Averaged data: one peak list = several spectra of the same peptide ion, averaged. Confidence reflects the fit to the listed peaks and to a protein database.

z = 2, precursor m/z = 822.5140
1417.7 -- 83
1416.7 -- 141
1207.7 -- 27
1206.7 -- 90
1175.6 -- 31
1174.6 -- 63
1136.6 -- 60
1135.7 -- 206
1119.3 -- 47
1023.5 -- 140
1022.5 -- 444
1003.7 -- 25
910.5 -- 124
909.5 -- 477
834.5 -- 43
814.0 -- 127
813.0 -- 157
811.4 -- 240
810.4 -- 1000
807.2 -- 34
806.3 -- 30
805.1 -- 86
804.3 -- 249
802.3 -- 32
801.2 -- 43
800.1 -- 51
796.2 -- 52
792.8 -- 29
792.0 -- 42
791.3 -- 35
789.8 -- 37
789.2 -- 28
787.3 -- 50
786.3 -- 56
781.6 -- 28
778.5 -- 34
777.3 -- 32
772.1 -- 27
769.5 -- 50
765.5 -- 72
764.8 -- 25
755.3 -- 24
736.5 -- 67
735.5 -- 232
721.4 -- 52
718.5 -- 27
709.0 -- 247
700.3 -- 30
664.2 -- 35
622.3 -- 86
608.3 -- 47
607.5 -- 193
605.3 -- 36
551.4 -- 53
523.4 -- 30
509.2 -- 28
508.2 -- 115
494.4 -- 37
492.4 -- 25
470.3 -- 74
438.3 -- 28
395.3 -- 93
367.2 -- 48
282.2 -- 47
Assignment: VKPLAIIVPNEPVVR
Probability: 99%
Mods: none
Chemical formula: C77H134N20O19
Theoretical neutral mass: 1643.0134 Da
Backbone bonds with an ion: 7 of 14
Source protein: Long-chain-fatty-acid--CoA ligase 1 (lcf1, O60135)
Annotated peaks: 438.3 -> b4+ | 470.3 -> y4+ | 492.4 -> b5-NH3+ | 605.3 -> b6-NH3+ | 622.3 -> b6+ | 709.0 -> y13++ | 718.5 -> b7-NH3+ | 735.5 -> b7+ | 736.5 -> b7+ 13C | 810.4 -> y7+ | 811.4 -> y7+ 13C | 834.5 -> b8+ | 909.5 -> y8+ | 910.5 -> y8+ 13C | 1022.5 -> y9+ | 1023.5 -> y9+ 13C | 1135.7 -> y10+ | 1136.6 -> y10+ 13C | 1174.6 -> b11+ | 1175.6 -> b11+ 13C | 1206.7 -> y11+ | 1207.7 -> y11+ 13C | 1416.7 -> y13+ | 1417.7 -> y13+ 13C

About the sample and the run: Taxonomy: Schizosaccharomyces pombe. These are CID spectra. Fragment m/z values are accurate only to about 0.5.